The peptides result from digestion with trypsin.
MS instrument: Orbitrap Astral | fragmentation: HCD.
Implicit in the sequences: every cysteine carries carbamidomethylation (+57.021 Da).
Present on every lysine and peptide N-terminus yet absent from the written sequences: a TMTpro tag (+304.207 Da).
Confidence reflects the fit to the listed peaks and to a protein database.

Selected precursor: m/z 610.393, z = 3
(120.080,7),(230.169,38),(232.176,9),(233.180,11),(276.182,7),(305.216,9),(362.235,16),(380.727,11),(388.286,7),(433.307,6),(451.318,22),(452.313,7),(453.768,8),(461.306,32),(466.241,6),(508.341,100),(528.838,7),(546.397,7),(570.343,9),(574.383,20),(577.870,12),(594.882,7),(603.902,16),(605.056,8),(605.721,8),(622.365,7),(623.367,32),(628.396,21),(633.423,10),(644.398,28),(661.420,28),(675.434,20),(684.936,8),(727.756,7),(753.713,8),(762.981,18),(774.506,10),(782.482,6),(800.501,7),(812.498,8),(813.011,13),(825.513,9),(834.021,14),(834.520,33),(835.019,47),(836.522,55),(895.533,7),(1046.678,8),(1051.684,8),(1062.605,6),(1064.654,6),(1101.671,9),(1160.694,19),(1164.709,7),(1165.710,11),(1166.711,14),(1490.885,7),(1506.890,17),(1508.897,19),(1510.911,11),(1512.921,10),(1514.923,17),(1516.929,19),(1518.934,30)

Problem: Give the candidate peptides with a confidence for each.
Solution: GVITVKDGK
Reliability: 99%
Alternative assignments: none in contention

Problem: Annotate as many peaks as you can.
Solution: y1 451.318 | y2 508.341 | y3 623.367 | y5^2+ 577.870 | y6^2+ 628.396 | y7^2+ 684.936 | b1 362.235 | b2 461.306 | b3 574.383 | b4 675.434 | b5 774.506 | b6^2+ 603.902 | b7^2+ 661.420 | a2 433.307 | a3 546.397 | internal TVK 633.423 | cleaved tag 305.216

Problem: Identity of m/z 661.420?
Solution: At m/z 661.420 the ion is b7^2+, which denotes the first 7 residues (GVITVKD), charge 2+.

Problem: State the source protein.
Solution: 60 kDa heat shock protein, mitochondrial (HSPD1, P10809), residues 197 to 205.

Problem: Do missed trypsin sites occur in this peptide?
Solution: n = 1; after K6.

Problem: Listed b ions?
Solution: b1, b2, b3, b4, b5, b6 and b7.